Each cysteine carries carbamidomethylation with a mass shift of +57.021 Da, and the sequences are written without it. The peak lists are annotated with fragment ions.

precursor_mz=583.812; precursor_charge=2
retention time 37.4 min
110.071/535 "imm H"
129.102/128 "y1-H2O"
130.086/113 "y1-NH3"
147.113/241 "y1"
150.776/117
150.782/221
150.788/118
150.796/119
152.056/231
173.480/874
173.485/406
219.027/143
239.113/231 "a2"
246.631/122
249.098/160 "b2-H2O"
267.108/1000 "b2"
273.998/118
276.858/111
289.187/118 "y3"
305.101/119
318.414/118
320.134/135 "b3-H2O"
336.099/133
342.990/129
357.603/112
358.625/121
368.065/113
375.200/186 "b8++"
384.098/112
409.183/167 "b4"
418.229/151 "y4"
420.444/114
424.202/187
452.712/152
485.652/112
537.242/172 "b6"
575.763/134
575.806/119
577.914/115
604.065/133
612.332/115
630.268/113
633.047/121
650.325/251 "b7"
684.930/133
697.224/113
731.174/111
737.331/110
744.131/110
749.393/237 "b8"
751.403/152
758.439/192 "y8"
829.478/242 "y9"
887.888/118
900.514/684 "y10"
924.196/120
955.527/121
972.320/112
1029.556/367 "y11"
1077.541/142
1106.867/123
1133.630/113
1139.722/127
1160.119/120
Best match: HEAAGALVEAAK - firm, 99%
Modifications: none; Calculated mass: 1165.6091 Da; Share of listed intensity explained: 44%; Backbone bonds with an ion: 9 of 11; Protein match: Uncharacterized protein (CHLRE_02g099150v5, A8I1Y7); Location: 72-83; Species: Chlamydomonas reinhardtii; Observed mass: 1165.609 Da; Residues whose order the peaks leave open: G5-A6

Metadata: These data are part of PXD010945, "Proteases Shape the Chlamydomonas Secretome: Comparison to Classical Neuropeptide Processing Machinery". Source organism: Chlamydomonas reinhardtii. The sample: material: soluble secretome of mating gametes; extract: SDS-PAGE gel slice, tryptic digest. Enzymatic digestion was performed using trypsin. Fragmentation was carried out by HCD, with Orbitrap Fusion as the instrument.